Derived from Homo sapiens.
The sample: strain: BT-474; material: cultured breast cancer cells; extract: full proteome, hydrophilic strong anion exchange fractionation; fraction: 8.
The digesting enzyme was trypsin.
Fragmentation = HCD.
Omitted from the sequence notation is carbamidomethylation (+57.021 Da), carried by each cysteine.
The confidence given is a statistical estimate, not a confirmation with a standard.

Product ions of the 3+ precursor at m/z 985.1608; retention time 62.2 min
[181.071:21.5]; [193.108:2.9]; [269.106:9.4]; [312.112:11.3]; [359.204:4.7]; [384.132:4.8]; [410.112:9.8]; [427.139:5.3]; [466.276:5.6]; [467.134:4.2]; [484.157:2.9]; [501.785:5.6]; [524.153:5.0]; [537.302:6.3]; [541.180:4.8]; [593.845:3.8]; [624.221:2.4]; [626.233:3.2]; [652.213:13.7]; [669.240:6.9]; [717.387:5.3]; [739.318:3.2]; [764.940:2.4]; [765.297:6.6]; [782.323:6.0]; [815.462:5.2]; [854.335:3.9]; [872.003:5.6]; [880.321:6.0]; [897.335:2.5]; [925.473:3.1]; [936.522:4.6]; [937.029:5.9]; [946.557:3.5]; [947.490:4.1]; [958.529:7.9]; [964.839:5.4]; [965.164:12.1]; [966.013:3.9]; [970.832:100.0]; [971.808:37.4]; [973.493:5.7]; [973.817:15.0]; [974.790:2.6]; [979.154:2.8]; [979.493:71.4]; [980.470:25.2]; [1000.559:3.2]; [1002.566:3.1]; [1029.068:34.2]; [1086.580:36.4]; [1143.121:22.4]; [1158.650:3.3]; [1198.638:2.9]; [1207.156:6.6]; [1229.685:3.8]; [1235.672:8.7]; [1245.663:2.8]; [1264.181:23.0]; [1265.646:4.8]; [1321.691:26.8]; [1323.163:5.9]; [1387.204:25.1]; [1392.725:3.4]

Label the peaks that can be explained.
y4 466.276, y8 1002.566, y8^2+ 501.785, y9^2+ 537.302, y10^2+ 593.845, y14^2+ 764.940, y15^2+ 815.462, y16^2+ 872.003, y17^2+ 936.522, y18^2+ 1000.559, y19^2+ 1029.068, y20^2+ 1086.580, y21^2+ 1143.121, y22^2+ 1207.156, y23^2+ 1235.672, y24^2+ 1264.181, y25^2+ 1321.691, y26^2+ 1387.204, b1 181.071, b2 312.112, b3 427.139, b4 484.157, b5 541.180, b6 669.240, b7 782.323, y22-NH3^2+ 1198.638, b6-NH3 652.213, b7-NH3 765.297, b8-NH3 880.321, precursor-H2O^3+ 979.154, precursor-NH3^3+ 979.493, y17^2+ M+1 937.029

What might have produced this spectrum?
[Carbamyl]-HMDGGQIDGQEITATAVLAPWPRPPPR [confident, 99%]